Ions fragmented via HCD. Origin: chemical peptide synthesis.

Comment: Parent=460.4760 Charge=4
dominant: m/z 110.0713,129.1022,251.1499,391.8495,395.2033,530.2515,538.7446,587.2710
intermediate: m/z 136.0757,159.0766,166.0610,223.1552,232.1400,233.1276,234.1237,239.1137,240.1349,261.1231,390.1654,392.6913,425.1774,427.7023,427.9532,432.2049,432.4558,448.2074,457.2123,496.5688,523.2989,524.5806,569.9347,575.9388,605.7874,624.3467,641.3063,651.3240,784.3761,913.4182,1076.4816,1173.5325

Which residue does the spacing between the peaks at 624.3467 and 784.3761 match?
The spacing of 160.0294 matches cysteine (C) with carbamidomethylation, whose residue mass is 160.0306.

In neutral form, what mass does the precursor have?
1837.875 Da, where the mass equals 4 times (m/z − 1.00728).

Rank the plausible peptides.
1. IHTGEKPYEC(cam)TKYGR, confident, 99%

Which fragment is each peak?
y2+ +GR 232.1400 | y3+ +Y 395.2033 | y4+ +K 523.2989 | y5+ +T 624.3467 | y6+ +C(cam) 784.3761 | y6++ 392.6913 | y7+ +E 913.4182 | y7++ 457.2123 | y8+ +Y 1076.4816 | y8++ 538.7446 | y9+ +P 1173.5325 | y9++ 587.2710 | y9+++ 391.8495 | y10++ +K 651.3240 | y12+++ +GE 496.5688 | y13+++ +T 530.2515 | y14+++ +H 575.9388 | y14++++ 432.2049 | b2+ +IH 251.1499 | y7-H2O++ 448.2074 | a2+ 223.1552 | int(TG) 159.0766 | int(PY-CO) 233.1276 | int(HT) 239.1137 | int(PY) 261.1231 | int(PYE) 390.1654 | int(HTGE) 425.1774 | immonium H 110.0713 | immonium Y 136.0757 | y14++++ iso1 432.4558